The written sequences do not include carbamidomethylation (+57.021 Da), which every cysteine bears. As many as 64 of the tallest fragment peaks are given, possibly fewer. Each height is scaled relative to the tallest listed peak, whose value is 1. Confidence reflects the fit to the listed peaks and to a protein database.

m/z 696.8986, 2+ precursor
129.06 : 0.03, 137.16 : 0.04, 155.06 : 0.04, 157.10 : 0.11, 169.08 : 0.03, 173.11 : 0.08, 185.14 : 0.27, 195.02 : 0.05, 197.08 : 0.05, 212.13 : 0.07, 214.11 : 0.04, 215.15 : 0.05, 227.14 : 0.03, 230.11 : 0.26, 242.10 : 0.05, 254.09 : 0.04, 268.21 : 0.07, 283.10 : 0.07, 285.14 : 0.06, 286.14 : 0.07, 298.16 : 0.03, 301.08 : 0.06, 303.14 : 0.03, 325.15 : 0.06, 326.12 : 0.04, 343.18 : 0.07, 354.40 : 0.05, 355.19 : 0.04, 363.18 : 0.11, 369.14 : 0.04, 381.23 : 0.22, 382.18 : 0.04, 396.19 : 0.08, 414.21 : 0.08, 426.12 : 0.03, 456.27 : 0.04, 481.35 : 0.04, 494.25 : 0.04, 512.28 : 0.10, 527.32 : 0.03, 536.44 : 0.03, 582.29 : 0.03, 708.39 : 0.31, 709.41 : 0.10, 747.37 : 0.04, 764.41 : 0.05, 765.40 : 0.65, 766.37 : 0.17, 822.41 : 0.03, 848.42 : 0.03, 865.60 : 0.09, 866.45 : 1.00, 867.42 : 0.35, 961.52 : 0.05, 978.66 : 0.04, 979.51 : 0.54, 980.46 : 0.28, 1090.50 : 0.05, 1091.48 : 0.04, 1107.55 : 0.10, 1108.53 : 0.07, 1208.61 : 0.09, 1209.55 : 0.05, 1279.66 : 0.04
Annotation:
381.23	y3
512.28	y4
708.39	y6
765.40	y7
866.45	y8
979.51	y9
1107.55	y10
1279.66	y12
286.14	b3
414.21	b4
527.32	b5
363.18	y3-18
494.25	y4-18
747.37	y7-18
848.42	y8-18
961.52	y9-18
1090.50	y10-17
268.21	b3-18
396.19	b4-18
764.41	b8-18
157.10	a2
185.14	y1 or b2
1208.61	y11 or b12
382.18	y3 13C
709.41	y6 13C
766.37	y7 13C
867.42	y8 13C
980.46	y9 13C
1108.53	y10 13C
Candidates: {"LATQLTGPVMPVR[Label:13C(6)15N(4)]": "very high, 99%"}
Modifications: a heavy SILAC label on R13
Error: -0.6 ppm
Source protein: Large ribosomal subunit protein eL13 (RPL13, P26373)
Location: 146-158
Species: Homo sapiens
Observed mass: 1391.783 Da
Residues the ladder does not order: A2-T3, P8-V9, P11-R13

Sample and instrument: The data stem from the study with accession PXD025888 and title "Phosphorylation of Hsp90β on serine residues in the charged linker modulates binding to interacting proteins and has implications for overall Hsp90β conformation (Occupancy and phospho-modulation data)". Sample species: Homo sapiens. Spectra were acquired on Orbitrap Fusion. Fragment tolerance: 0.5 m/z.